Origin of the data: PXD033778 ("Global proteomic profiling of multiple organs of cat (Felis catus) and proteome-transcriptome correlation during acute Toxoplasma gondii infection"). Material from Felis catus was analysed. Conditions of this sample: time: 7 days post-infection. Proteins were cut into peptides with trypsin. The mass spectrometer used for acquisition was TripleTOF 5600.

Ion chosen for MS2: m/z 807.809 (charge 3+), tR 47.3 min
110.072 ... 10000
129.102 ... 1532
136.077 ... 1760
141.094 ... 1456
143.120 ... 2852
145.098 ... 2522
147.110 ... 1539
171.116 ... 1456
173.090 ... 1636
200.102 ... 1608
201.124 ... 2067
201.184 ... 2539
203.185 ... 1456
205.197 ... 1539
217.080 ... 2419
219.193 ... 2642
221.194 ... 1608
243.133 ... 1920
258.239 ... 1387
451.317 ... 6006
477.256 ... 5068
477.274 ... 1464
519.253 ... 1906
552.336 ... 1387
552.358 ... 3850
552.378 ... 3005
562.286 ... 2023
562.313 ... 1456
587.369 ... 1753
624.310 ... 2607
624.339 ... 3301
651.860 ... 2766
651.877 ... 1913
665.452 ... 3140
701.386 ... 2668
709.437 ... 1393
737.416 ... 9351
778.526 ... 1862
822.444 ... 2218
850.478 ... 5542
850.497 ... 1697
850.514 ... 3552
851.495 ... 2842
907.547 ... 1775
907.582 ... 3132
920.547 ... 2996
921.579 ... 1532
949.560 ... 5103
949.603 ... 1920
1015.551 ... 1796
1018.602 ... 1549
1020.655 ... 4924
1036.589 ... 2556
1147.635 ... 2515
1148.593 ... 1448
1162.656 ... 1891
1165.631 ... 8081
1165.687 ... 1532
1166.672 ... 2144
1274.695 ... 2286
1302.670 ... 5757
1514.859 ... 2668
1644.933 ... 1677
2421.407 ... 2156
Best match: [+304.2054]-GDFLLVSEHVIELLTK[+304.2054]
Confidence in the match: 0.99
Mods: an iTRAQ 8-plex tag on the N-terminus and an iTRAQ 8-plex tag on K16
Molecular formula: C98[13C]14H185N25[15N]2O31
Share of listed intensity explained: 50%
Cleavages seen: 14 of 15
Neutral mass: 2420.405 Da
Residues the ladder does not order: G1-D2
Explained peaks: 110.072 -> immonium H | 217.080 -> internal SE | 243.133 -> internal IE | 451.317 -> y1 | 477.256 -> b2 | 552.358 -> y2 | 624.339 -> b3 | 651.860 -> b9++ | 665.452 -> y3 | 701.386 -> b10++ | 737.416 -> b4 | 778.526 -> y4 | 822.444 -> b12++ | 850.497 -> b5 | 907.582 -> y5 | 949.560 -> b6 | 1018.602 -> b7-H2O | 1020.655 -> y6 | 1036.589 -> b7 | 1147.635 -> b8-H2O | 1165.631 -> b8 | 1514.859 -> b11 | 2421.407 -> precursor